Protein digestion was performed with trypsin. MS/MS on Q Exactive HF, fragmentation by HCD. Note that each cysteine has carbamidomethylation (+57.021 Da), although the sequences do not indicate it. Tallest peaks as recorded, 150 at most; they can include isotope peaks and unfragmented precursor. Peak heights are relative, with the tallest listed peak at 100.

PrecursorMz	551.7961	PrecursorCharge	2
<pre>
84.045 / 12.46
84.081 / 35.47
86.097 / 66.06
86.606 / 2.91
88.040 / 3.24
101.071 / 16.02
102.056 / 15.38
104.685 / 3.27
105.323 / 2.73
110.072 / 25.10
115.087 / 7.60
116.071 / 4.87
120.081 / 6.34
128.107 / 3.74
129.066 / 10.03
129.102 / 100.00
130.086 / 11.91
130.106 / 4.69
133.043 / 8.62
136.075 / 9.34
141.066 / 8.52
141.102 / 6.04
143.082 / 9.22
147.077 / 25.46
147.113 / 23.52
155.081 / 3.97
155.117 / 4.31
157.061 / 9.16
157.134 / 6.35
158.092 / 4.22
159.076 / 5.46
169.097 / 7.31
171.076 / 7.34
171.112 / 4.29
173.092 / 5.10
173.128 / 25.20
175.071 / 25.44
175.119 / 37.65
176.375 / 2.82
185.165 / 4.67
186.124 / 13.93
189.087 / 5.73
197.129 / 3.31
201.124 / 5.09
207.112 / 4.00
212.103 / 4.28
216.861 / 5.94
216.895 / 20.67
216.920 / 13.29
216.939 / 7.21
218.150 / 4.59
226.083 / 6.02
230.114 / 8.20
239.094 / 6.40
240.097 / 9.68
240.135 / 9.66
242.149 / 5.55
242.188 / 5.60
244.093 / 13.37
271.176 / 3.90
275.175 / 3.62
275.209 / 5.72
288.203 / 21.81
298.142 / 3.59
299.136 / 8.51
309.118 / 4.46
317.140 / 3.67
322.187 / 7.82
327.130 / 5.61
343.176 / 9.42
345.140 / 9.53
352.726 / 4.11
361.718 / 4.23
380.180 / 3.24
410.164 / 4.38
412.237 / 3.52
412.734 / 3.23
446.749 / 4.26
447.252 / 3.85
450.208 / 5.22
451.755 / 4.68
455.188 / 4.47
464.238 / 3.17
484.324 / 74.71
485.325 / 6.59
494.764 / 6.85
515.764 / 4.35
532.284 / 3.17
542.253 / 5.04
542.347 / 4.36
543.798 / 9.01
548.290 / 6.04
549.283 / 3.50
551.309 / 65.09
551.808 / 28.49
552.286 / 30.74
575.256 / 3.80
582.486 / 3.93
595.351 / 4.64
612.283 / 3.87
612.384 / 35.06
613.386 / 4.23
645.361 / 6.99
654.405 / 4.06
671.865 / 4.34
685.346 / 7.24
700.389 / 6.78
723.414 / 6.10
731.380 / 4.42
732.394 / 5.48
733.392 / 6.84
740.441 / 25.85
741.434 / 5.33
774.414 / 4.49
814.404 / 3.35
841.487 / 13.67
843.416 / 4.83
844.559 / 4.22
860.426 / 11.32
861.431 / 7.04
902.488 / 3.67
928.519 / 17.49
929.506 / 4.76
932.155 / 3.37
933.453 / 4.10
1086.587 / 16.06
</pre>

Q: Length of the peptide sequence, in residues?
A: 10 residues.

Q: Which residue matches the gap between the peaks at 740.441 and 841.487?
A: Delta = 101.046; match: threonine (T) (residue mass 101.048).

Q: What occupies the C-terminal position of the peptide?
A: The residue is arginine (R).

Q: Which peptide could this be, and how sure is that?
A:
#1 SSSTQQPVLR	0.99

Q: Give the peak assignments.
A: 484.324 y_4, 86.097 immonium L/I, 175.119 y_1, 612.384 y_5, 740.441 y_6, 147.077 a_2, 175.071 b_2, 288.203 y_2, 928.519 y_8, 101.071 immonium Q, 841.487 y_7, 244.093 b_3-H2O, 84.045 immonium Q-NH3, 345.140 b_4-H2O, 157.061 b_2-H2O, 485.325 y_4 13C, 723.414 y_6-NH3, 595.351 y_5-NH3, 613.386 y_5 13C, 158.092 y_1-NH3, 271.176 y_2-NH3

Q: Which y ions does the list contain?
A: y1, y2, y4, y5, y6, y7 and y8.

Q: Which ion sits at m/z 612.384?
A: The peak at m/z 612.384 belongs to y_5, i.e. the last 5 residues (QPVLR), charge 1+.